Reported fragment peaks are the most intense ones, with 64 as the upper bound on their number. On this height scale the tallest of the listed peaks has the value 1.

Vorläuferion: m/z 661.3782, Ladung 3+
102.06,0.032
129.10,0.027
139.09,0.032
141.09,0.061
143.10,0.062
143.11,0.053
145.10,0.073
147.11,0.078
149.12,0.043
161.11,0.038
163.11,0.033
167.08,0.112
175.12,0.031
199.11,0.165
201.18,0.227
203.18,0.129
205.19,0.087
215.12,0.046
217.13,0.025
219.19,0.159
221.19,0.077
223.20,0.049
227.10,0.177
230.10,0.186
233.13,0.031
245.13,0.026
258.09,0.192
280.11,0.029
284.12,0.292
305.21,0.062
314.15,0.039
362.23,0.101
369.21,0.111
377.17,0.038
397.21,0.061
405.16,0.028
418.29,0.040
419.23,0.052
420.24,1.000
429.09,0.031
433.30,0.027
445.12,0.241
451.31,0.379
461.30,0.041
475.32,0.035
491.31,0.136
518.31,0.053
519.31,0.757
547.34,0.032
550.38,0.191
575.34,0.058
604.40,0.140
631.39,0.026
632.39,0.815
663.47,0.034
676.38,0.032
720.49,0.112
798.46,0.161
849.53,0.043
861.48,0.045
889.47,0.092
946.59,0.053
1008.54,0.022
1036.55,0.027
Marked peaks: 451.31 y1, 550.38 y2, 663.47 y3, 720.49 y4, 849.53 y5, 946.59 y6, 420.24 b1, 519.31 b2, 632.39 b3, 889.47 b5, 1036.55 b6, 433.30 y1-18, 491.31 a2, 604.40 a3, 861.48 a5, 1008.54 a6, 199.11 internal PE-28, 217.13 internal FP-28, 227.10 internal PE, 230.10 internal PC[+57.0215]-28, 245.13 internal FP, 258.09 internal PC[+57.0215], 284.12 internal PEG, 397.21 internal PEGL, 405.16 internal PC[+57.0215]F, 102.06 Imm-E, 305.21 cleaved tag
Candidates:
* [+304.2054]-DVLPC[+57.0215]FPEGLVK[+304.2054] (firm)
Monoisotopic mass: 1981.1168 Da; Backbone bonds with an ion: 10 of 11; From protein: RCG57706 (rCG_57706, A6JH89); Protein positions: 131-142; Residues the ladder does not order: P4-C5

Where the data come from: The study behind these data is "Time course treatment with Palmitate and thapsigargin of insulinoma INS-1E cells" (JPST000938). The sample was taken from Rattus rattus. The sample: material: INS-1E insulinoma cells; strain: INS-1E. Protease for the digest: trypsin. Fragmentation: HCD; instrument: LTQ Orbitrap Velos.